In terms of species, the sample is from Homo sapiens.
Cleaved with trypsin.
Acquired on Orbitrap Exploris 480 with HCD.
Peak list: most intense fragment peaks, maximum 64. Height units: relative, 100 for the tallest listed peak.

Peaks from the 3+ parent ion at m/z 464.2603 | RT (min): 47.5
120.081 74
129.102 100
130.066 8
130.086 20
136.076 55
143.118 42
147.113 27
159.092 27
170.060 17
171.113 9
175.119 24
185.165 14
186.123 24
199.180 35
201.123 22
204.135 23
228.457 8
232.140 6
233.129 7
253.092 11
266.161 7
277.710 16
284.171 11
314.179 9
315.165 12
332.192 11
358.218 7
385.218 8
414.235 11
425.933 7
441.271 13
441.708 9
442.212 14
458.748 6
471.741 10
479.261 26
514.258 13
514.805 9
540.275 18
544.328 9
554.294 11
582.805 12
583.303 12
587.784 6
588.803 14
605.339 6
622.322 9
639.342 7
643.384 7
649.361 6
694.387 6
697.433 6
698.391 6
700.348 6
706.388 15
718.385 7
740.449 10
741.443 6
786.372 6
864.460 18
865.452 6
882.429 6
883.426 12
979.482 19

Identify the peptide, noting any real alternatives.
1) LLGKN[Deamidated]GTGGLFQGK - 98%

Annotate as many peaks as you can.
120.081 -> imm F, 129.102 -> y1-H2O, 130.086 -> y1-NH3, 147.113 -> y1, 186.123 -> y2-H2O, 199.180 -> a2, 204.135 -> y2, 314.179 -> y3-H2O, 315.165 -> y3-NH3, 332.192 -> y3, 414.235 -> internal LGKN[Deamidated], 479.261 -> y4, 554.294 -> y11++, 582.805 -> y12++, 583.303 -> y12++ isotope, 639.342 -> y13++, 649.361 -> y6, 706.388 -> y7, 864.460 -> y9, 979.482 -> y10

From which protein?
Targeting protein for Xklp2 (TPX2, Q9ULW0), residues 45 to 58.

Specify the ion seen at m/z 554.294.
The identity of the m/z 554.294 peak is y11++: the last 11 residues (KNGTGGLFQGK), charge 2+.

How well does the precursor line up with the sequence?
Against the calculated m/z of 464.2611, the error is -1.8 ppm.